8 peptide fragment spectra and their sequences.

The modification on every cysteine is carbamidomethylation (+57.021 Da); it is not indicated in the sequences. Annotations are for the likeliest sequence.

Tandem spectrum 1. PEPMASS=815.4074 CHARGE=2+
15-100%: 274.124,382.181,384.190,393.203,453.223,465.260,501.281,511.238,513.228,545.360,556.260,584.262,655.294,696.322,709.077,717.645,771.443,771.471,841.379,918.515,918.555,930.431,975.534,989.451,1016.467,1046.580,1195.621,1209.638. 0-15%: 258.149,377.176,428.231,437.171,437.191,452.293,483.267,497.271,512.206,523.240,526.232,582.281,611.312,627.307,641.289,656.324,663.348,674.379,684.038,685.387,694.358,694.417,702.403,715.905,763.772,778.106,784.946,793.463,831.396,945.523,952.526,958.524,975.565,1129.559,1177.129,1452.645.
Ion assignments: 674.379 = y6 | 771.443 = y7 | 918.515 = y8 | 975.534 = y9 | 1046.580 = y10 | 1209.638 = y11 | 274.124 = b3 | 584.262 = b5 | 655.294 = b6 | 841.379 = b8-H2O | 556.260 = a5 | 382.181 = internal AFY
Interpretation: MAAFYAGFPETVAVR
Estimated probability: 0.99
Other possibilities: n/a

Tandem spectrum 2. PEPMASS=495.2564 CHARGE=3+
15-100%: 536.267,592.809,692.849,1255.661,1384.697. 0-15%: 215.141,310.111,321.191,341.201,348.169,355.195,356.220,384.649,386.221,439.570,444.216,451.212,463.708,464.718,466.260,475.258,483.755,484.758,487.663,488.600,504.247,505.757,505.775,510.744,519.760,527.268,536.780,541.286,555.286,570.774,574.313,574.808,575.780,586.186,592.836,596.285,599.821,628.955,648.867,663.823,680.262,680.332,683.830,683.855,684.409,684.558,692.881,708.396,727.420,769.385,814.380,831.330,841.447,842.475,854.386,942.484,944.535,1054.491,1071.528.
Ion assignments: 942.484 = y9 | 1071.528 = y10 | 536.267 = y10++ | 592.809 = y11++ | 1255.661 = y12 | 1384.697 = y13 | 692.849 = y13++ | 708.396 = y7-H2O | 355.195 = y7-NH3++ | 1054.491 = y10-NH3 | 527.268 = y10-H2O++
Interpretation: VEAIETDARGSHAK
Estimated probability: 0.90
Other possibilities: n/a

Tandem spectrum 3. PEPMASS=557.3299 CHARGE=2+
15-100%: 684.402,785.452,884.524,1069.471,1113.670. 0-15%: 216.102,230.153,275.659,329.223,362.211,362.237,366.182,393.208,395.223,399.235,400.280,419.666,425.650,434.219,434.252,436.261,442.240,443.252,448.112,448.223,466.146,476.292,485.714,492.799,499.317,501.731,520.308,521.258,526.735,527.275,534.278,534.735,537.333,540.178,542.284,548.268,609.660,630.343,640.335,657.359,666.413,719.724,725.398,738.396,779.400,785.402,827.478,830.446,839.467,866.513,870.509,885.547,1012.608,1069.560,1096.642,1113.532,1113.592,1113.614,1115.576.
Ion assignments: 537.333 = y4 | 684.402 = y5 | 785.452 = y6 | 884.524 = y7 | 230.153 = b2 | 329.223 = b3 | 870.509 = b7 | 520.308 = y4-NH3 | 866.513 = y7-H2O | 434.252 = y7-NH3++ | 1113.670 = precursor | 476.292 = internal KVTF
Interpretation: TKVTFHRPK
Estimated probability: 0.99
Other possibilities: n/a

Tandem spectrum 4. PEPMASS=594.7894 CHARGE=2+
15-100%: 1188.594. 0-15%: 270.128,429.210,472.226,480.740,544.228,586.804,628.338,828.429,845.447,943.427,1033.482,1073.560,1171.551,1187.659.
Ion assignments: 845.447 = y6 | 480.740 = y7++ | 1073.560 = y8 | 544.228 = b5 | 628.338 = y4-NH3 | 943.427 = y7-NH3 | 472.226 = y7-NH3++
Interpretation: DLDAEQWRR
Estimated probability: 0.99
Other possibilities: n/a

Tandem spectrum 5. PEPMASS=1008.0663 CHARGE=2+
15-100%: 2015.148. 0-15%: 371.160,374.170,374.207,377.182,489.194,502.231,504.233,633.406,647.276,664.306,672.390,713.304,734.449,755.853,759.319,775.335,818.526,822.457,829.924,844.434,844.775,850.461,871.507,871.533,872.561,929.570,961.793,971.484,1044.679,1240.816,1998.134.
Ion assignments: 633.406 = y5 | 818.526 = y7 | 1044.679 = y9 | 1240.816 = y11 | 871.533 = y15++ | 371.160 = b4 | 647.276 = b6 | 775.335 = b7 | 2015.148 = precursor
Interpretation: TGDPFEQPVIIGKPYILK
Estimated probability: 0.90
Other possibilities: n/a

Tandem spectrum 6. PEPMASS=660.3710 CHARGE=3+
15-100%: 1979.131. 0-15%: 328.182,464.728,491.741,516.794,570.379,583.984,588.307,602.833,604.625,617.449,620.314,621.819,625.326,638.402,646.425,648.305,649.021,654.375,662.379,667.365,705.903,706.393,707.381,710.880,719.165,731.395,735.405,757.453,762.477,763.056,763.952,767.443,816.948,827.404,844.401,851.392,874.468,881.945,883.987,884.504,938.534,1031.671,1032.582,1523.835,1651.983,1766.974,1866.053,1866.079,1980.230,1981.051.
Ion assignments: 646.425 = y6 | 1032.582 = y9 | 516.794 = y9++ | 662.379 = y11++ | 1523.835 = y13 | 1766.974 = y15 | 883.987 = y15++ | 1866.053 = y16 | 328.182 = b3 | 602.833 = b10++ | 667.365 = b11++ | 816.948 = b14++ | 757.453 = y7-H2O | 638.402 = b6-H2O | 654.375 = precursor-H2O+++ | 1979.131 = precursor
Interpretation: IVDKLSYKEQEVSLLSK
Estimated probability: 0.90
Other possibilities: n/a

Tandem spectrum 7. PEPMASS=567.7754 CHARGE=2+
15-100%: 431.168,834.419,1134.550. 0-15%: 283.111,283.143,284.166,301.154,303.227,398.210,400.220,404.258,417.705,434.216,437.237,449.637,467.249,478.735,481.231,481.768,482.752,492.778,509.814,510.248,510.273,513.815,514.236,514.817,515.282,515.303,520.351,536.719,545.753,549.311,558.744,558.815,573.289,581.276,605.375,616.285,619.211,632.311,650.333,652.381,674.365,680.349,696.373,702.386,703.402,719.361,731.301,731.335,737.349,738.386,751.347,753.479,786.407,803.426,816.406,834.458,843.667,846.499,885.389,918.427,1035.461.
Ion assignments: 404.258 = y4 | 650.333 = y6 | 737.349 = y7 | 834.419 = y8 | 417.705 = y8++ | 481.768 = y9++ | 510.273 = y10++ | 301.154 = b3 | 398.210 = b4 | 616.285 = b6 | 731.301 = b7 | 632.311 = y6-H2O | 719.361 = y7-H2O | 816.406 = y8-H2O | 283.143 = b3-H2O | 431.168 = internal PSMD
Interpretation: DGKPSMDLGSK
Estimated probability: 0.90
Other possibilities: n/a

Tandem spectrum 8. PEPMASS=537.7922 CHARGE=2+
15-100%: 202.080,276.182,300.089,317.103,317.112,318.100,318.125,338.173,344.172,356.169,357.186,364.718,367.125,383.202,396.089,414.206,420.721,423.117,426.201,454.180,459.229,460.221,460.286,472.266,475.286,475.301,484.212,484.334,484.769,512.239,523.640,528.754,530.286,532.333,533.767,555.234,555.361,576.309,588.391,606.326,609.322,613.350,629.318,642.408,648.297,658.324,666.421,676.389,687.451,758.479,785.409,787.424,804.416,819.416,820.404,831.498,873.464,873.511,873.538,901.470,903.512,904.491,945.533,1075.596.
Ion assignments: 475.286 = y4 | 687.451 = y6 | 758.479 = y7 | 873.511 = y8 | 202.080 = b2 | 317.112 = b3 | 300.089 = b3-NH3
Interpretation: SNDAVILSQK
Estimated probability: 0.90
Other possibilities: n/a

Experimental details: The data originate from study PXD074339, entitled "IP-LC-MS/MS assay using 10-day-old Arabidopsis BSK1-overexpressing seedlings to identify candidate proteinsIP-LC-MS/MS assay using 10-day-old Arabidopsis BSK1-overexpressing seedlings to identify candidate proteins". Origin (species): Arabidopsis thaliana. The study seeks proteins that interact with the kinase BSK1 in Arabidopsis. Seedling proteins extracted in sucrose/Tris buffer, anti-GFP magnetic bead immunoprecipitation, DTT reduction, iodoacetamide alkylation, trypsin digestion; Easy-nLC 1200 coupled to timsTOF Pro LC-MS/MS. The sample: material: seedlings; time: 10 days; extract: anti-GFP immunoprecipitation. Proteolysis: trypsin. The mass spectrometer used was timsTOF Pro, with CID as the fragmentation method.